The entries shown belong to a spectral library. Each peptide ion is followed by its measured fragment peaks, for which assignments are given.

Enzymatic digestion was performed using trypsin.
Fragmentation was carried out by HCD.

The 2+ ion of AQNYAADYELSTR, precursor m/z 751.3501
111.40 6
129.10 21
136.08 21 Y immonium
147.11 11
175.12 9 y1
178.24 27
183.08 13 b2-NH3
183.15 22
184.15 10
198.08 8
200.10 66 b2
211.14 12
218.15 10
244.17 16
250.12 15 internal NY-CO
272.12 9
278.11 16 internal NY
314.14 30 b3
349.16 11
363.19 17 y3
460.20 19
462.21 12
476.28 19 y4
537.28 12
605.33 12 y5
701.82 14
742.35 11 parent-H2O 2+
742.89 12
768.39 35 y6
883.41 33 y7
884.39 18
954.45 80 y8
1025.49 100 y9
1073.54 12
1188.56 35 y10
1189.54 26
1285.55 17 y11-NH3
1302.58 59 y11
Confidence: 0.99

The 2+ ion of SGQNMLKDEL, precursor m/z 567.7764
86.10 44 L/I immonium
99.43 12
101.07 14 Q immonium
102.29 12
102.73 12
110.07 32
129.10 48
132.10 32 y1
136.07 18
143.12 94
145.06 27 b2
171.11 22
178.26 70
183.15 25
211.14 47
326.96 21
343.19 26
416.16 39
454.23 100
504.26 47 y4
617.34 43 y5
723.34 27
748.41 43
766.35 28
767.35 35
810.81 26
862.44 41 y7
979.44 61
1003.49 28
Confidence: 0.99

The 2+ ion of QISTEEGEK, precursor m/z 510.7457
100.74 8
127.38 10
129.10 13 y1-H2O
147.11 17 y1
176.82 10
178.25 19
186.12 12
196.14 31
197.13 38
214.15 28 a2
224.14 12 b2-H2O
252.15 10
333.18 11 y3
418.60 10
462.22 23 y4
501.74 91 parent-H2O 2+
591.26 37 y5
692.31 18 y6
779.34 100 y7
853.86 11
Confidence: 0.99